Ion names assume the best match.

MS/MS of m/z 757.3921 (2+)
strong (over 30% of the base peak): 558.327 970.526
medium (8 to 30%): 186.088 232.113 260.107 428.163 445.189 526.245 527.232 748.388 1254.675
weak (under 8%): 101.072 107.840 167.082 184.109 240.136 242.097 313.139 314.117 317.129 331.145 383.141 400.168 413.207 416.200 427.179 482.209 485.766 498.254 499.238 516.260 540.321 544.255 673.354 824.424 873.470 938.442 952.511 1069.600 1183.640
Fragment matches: 558.327: y6, 673.354: y7, 873.470: y9, 970.526: y10, 485.766: y10^2+, 1069.600: y11, 1183.640: y12, 1254.675: y13, 260.107: b2, 331.145: b3, 445.189: b4, 544.255: b5, 540.321: y6-H2O, 952.511: y10-H2O, 242.097: b2-H2O, 314.117: b3-NH3, 427.179: b4-H2O, 428.163: b4-NH3, 526.245: b5-H2O, 527.232: b5-NH3, 938.442: b9-H2O, 101.072: a1, 232.113: a2, 516.260: a5, 748.388: parent-H2O^2+, 186.088: internal-AN, 317.129: internal-MAN, 413.207: internal-PSLD, 416.200: internal-MANV
Peptide matches:
  QMANVPSLDPGGTVK	99%
Formula: C64H108N18O22S
Calculated monoisotopic mass: 1512.7606 Da
Bond coverage: 7 of 14
From protein: Uncharacterized protein (DEACI_2526, A0A8S0XC10)
Protein positions: 116-130
Species: Acididesulfobacillus acetoxydans
Precursor neutral mass: 1512.770 Da
Stretches of unproven order: Q1-M2, S7-L8, P10-K15

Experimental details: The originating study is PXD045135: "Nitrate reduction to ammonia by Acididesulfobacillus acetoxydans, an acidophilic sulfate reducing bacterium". Species of origin: Acididesulfobacillus acetoxydans. Proteins were digested with trypsin. The peptide ions were fragmented by HCD; the mass spectrometer was Orbitrap Exploris 480.